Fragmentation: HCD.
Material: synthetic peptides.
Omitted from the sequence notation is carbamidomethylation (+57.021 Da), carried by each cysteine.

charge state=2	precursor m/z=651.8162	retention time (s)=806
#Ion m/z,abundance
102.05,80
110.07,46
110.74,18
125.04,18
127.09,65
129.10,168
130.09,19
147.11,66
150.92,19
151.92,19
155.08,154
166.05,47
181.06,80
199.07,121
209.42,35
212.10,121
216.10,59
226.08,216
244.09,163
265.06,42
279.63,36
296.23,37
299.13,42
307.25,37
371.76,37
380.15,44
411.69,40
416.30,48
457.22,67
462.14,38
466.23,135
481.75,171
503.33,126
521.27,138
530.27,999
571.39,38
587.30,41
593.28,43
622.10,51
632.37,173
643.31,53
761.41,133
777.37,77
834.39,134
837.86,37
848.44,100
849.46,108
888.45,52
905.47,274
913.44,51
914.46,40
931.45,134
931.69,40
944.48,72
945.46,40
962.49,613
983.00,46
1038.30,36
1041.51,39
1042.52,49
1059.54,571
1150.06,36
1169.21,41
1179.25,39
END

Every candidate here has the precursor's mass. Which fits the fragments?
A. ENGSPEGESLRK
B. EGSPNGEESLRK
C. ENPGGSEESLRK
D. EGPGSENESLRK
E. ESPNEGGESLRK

C, which is ENPGGSEESLRK.

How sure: 99%
What each peak is:
mz,ion
102.05,a(1)+
127.09,int PG-CO
129.10,y(1)-H2O+
130.09,y(1)-NH3+
147.11,y(1)+
155.08,int PG
212.10,int NP
216.10,a(2)+
226.08,b(2)-H2O+
244.09,b(2)+
299.13,int PGGS
380.15,b(4)-H2O+
416.30,y(3)+
481.75,y(9)++
503.33,y(4)+
521.27,y(10)-H2O++
530.27,y(10)++
587.30,y(11)++
632.37,y(5)+
643.31,precursor-NH3++
761.41,y(6)+
848.44,y(7)+
888.45,y(8)-NH3+
905.47,y(8)+
944.48,y(9)-H2O+
945.46,y(9)-NH3+
962.49,y(9)+
1042.52,y(10)-NH3+
1059.54,y(10)+